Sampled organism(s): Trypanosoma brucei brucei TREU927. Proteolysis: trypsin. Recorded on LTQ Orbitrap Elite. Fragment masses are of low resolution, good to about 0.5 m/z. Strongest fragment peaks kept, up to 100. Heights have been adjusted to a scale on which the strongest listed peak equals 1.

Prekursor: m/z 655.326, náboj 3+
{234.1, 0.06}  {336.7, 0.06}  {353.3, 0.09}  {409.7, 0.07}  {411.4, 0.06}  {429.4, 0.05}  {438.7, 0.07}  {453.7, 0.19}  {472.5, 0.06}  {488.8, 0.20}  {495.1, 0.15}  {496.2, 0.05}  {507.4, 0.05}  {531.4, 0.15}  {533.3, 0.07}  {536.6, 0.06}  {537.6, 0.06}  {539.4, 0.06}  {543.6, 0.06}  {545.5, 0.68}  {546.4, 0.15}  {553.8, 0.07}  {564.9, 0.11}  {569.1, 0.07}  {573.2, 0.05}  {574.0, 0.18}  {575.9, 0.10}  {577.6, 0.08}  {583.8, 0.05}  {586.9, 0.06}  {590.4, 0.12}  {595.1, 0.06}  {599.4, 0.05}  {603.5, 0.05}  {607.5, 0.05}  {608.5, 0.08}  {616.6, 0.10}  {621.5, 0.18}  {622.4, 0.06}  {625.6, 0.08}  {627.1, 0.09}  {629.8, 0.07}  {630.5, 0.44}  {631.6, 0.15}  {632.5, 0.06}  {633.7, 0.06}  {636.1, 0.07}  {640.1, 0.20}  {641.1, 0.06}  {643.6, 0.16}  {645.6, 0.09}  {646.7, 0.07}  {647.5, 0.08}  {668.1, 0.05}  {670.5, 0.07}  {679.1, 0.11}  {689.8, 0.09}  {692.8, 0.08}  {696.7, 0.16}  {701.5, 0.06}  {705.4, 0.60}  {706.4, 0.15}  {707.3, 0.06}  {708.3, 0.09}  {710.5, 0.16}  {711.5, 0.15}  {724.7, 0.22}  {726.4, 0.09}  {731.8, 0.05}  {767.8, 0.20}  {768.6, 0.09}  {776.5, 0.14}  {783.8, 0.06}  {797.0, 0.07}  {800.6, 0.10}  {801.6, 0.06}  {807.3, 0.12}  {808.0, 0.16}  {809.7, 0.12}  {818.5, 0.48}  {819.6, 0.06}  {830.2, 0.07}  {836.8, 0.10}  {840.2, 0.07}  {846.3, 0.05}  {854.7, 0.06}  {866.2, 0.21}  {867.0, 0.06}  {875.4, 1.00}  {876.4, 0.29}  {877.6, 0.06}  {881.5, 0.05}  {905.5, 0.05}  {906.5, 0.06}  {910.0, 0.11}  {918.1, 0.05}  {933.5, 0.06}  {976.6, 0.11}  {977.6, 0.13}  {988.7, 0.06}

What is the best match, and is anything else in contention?
DKGSMAWEALGLC(+57.02)PTLSK (confidence 0.99)

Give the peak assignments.
y2 (234.1), y6++ (353.3), b9++ (488.8), y9++ (495.1), y5 or b10++ (545.5), b11++ (574.0), b6 (590.4), y11++ (595.1), b12-H2O++ (621.5), b12++ (630.5), y6 (705.4), y6 isotope (706.4), b13++ (710.5), b7 (776.5), b15-H2O++ or y7-H2O (800.6), b15++ (809.7), y7 (818.5), y7 isotope (819.6), b16++ (866.2), y8 (875.4), y8 isotope (876.4), b8 (905.5), b9 (976.6), y9 (988.7)

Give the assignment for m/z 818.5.
At m/z 818.5: y7, corresponding to the last 7 residues (LCPTLSK), charge 1+.

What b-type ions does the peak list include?
b6, b7, b8, b9, b11, b12, b13, b15 and b16.